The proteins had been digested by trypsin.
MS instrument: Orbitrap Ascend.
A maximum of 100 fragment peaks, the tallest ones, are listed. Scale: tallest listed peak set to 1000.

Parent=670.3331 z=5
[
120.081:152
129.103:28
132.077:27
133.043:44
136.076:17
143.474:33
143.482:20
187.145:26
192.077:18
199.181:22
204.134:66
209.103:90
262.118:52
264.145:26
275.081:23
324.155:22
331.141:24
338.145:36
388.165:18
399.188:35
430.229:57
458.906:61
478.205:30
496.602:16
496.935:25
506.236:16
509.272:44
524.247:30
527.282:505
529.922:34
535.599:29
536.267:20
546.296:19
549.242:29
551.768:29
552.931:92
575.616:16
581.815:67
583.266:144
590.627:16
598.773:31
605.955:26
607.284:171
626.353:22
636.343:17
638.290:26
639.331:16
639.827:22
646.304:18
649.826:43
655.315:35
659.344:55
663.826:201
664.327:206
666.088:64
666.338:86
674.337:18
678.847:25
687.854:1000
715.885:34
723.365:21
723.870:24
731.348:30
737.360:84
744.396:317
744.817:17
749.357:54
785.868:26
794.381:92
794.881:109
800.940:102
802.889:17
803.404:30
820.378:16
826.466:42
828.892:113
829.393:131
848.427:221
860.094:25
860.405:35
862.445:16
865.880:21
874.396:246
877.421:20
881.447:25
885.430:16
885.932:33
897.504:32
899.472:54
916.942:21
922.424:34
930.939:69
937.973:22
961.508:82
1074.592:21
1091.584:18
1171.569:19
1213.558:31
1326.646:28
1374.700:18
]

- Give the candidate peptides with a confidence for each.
  AHESVNKDFGQIFNC(cam)LLPDAH(cam)ASLVPPEGK
ID confidence: probable
Close rivals: n/a

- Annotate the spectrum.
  {"687.854": "y13(2+)", "527.282": "y5", "744.396": "y14(2+)", "874.396": "b15(2+)", "664.327": "b12(2+)+i", "663.826": "b12(2+)", "607.284": "b11(2+)", "120.081": "Imm-F", "583.266": "b15(3+)", "794.881": "b14(2+)+i", "800.940": "y15(2+)", "794.381": "b14(2+)", "209.103": "b2", "737.360": "b13(2+)", "930.939": "b16(2+)", "581.815": "y11(2+)", "204.134": "y2", "458.906": "y13(3+)", "430.229": "y4", "749.357": "b7-17", "262.118": "int(FN)", "133.043": "Imm-C(cam)", "509.272": "y5-18", "826.466": "y8", "338.145": "b3", "655.315": "b12-17(2+)", "529.922": "b14(3+)", "922.424": "b16-17(2+)", "897.504": "y9", "1213.558": "b11", "598.773": "b11-17(2+)", "524.247": "b5", "478.205": "int(PDAH(cam))", "549.242": "int(PDAH(cam)A)", "129.103": "y1-18", "1326.646": "b12", "638.290": "b6", "264.145": "y5(2+)", "785.868": "b14-17(2+)", "678.847": "y13-18(2+)", "496.935": "y14(3+)+i", "275.081": "int(NC(cam))", "626.353": "y6", "324.155": "int(PPE)", "639.827": "y12(2+)+i", "937.973": "y17(2+)", "865.880": "b15-17(2+)", "546.296": "y10(2+)", "1374.700": "y13", "388.165": "int(NC(cam)L)", "1091.584": "y10", "496.602": "y14(3+)", "506.236": "b5-18", "639.331": "y12(2+)"}

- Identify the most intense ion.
  m/z 687.854 is y13(2+): the last 13 residues (PDAHASLVPPEGK), charge 2+.

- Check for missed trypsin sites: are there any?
  After K7; 1 in total.

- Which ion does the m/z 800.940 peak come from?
  That peak, m/z 800.940, is y15(2+): the last 15 residues (LLPDAHASLVPPEGK), charge 2+.